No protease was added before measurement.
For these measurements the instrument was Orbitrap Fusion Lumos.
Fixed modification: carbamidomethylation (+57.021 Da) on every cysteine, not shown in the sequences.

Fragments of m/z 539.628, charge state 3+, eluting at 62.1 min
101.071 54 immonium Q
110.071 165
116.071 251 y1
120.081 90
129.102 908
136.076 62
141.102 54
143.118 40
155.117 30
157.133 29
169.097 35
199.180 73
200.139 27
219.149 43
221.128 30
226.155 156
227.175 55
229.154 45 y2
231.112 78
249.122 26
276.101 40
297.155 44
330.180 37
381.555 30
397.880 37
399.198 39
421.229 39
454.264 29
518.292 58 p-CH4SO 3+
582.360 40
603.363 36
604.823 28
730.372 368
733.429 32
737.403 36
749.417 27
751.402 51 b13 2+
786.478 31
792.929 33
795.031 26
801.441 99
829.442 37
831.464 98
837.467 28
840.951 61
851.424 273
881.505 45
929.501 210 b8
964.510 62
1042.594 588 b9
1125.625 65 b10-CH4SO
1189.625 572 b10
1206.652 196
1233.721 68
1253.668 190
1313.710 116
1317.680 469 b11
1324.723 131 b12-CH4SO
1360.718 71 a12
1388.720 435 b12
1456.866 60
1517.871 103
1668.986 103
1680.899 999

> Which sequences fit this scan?
1. KMRMATPLLM[Oxidation]QALP (prob. 98%)

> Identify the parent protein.
HLA class II histocompatibility antigen gamma chain (CD74, P04233, Homo sapiens), residues 106 to 119.

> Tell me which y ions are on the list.
y1 and y2.

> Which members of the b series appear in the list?
b8, b9, b10, b11, b12 and b13.